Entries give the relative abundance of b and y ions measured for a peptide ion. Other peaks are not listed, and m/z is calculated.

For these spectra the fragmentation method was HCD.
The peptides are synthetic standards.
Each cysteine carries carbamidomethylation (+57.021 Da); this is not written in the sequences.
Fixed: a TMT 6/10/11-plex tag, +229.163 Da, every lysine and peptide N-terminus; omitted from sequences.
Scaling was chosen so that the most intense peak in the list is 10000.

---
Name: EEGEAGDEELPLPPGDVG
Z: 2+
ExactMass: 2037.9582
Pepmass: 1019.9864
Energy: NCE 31
MZ: [359.213, 444.209, 488.255, 541.262, 674.319, 745.357, 751.398, 802.378, 864.483, 917.405, 1046.448, 1175.490, 1288.574, 1385.627, 1498.711]
int: [100, 1000, 300, 10000, 400, 400, 300, 300, 200, 900, 400, 1600, 2100, 500, 1500]
label: ["b1", "y5", "b2", "y6", "b4", "b5", "y8", "b6", "y9", "b7", "b8", "b9", "b10", "b11", "b12"]

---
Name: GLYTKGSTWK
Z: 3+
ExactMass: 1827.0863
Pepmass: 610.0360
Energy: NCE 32
MZ: [287.192, 376.276, 400.276, 511.326, 539.837, 562.355, 563.339, 582.861, 583.353, 633.385, 633.877, 663.403, 664.387, 714.916, 726.916, 750.435, 771.458, 807.456]
int: [3091, 6729, 4910, 8545, 2727, 4727, 4182, 5273, 6909, 6729, 10000, 3091, 2000, 7998, 3818, 1091, 2910, 5273]
label: ["b1", "y1", "b2", "b5++", "b6++", "y2", "b3", "y6++", "b7++", "y7++", "b8++", "y3", "b4", "y8++", "b9++", "y4", "y9++", "y5"]

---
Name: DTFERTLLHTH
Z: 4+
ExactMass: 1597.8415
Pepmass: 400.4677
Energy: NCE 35
MZ: [156.077, 197.595, 254.137, 257.124, 293.172, 310.679, 345.197, 385.209, 394.183, 439.254, 439.732, 446.245, 448.249, 481.931, 490.256, 503.775, 507.267, 546.798, 577.309, 593.313, 603.340, 620.352, 721.399, 722.356, 1092.589]
int: [10000, 3701, 600, 6802, 200, 100, 6099, 200, 3000, 600, 7500, 6499, 300, 200, 7700, 900, 700, 5400, 400, 800, 1801, 100, 200, 600, 100]
label: ["y1", "y3++", "y4++", "y2", "y7+++", "y5++", "b1", "y9+++", "y3", "y7++", "b5++", "b2", "b9+++", "b10+++", "b6++", "y8++", "y4", "b7++", "y9++", "b3", "b8++", "y5", "y6", "b4", "b7"]

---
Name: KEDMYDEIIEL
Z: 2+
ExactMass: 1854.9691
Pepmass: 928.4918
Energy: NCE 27
MZ: [261.145, 374.229, 563.304, 620.818, 685.339, 741.881, 798.423, 831.498, 862.945, 1240.628, 1369.671, 1482.755, 1595.839]
int: [200, 300, 200, 2500, 5000, 10000, 7998, 500, 6499, 100, 200, 300, 100]
label: ["y2", "y3", "b5++", "b6++", "b7++", "b8++", "b9++", "b3", "b10++", "b6", "b7", "b8", "b9"]

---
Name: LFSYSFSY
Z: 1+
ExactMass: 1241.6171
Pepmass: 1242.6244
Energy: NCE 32
MZ: [343.254, 490.323, 577.355, 740.418, 827.450, 974.518, 1061.551]
int: [10000, 8198, 8901, 5298, 6201, 1400, 500]
label: ["b1", "b2", "b3", "b4", "b5", "b6", "b7"]

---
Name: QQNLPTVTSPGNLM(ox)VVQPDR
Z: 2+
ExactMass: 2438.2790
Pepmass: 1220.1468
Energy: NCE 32
MZ: [175.119, 358.229, 387.199, 486.287, 515.257, 600.330, 614.326, 713.414, 810.467, 860.429, 911.515, 1010.583, 1111.631, 1198.663, 1241.631, 1328.663, 1429.710, 1726.879]
int: [2500, 2307, 1923, 1923, 1154, 5576, 577, 10000, 385, 192, 961, 1731, 1154, 1346, 769, 385, 385, 769]
label: ["y1", "b1", "y3", "b2", "y4", "b3", "y5", "b4", "b5", "y7", "b6", "b7", "b8", "b9", "y11", "y12", "y13", "y16"]

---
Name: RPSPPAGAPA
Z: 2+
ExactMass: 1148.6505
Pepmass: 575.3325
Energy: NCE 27
MZ: [187.108, 258.145, 386.271, 418.253, 446.764, 482.282, 530.809, 570.356, 580.309, 764.394, 835.499, 892.520, 963.557]
int: [10000, 400, 700, 400, 800, 6899, 1100, 300, 800, 400, 300, 600, 6499]
label: ["y2", "y3", "b1", "b6++", "b7++", "b8++", "b9++", "b3", "y7", "y9", "b6", "b7", "b8"]

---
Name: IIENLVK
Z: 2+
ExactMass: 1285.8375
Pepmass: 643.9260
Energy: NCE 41
MZ: [343.254, 376.276, 456.338, 475.344, 585.381, 588.428, 699.424, 702.471, 812.508, 831.514, 911.576, 944.598]
int: [10000, 8599, 3899, 4500, 4500, 2000, 6699, 2500, 3701, 2500, 1700, 2900]
label: ["b1", "y1", "b2", "y2", "b3", "y3", "b4", "y4", "b5", "y5", "b6", "y6"]

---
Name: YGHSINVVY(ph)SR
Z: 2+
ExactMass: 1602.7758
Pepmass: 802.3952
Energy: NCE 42
MZ: [175.119, 262.151, 393.234, 394.219, 450.255, 451.240, 500.774, 505.181, 509.242, 587.314, 604.249, 674.346, 703.317, 787.430, 817.360, 901.473, 930.444, 1000.541, 1017.477, 1154.535, 1211.557]
int: [6201, 1500, 4399, 1300, 4199, 10000, 2700, 1400, 600, 3201, 1600, 3301, 900, 1000, 1600, 2900, 1500, 1000, 2600, 600, 1200]
label: ["y1", "y2", "b1", "b5++", "b2", "b6++", "b7++", "y3", "y8++", "b3", "y4", "b4", "y5", "b5", "y6", "b6", "y7", "b7", "y8", "y9", "y10"]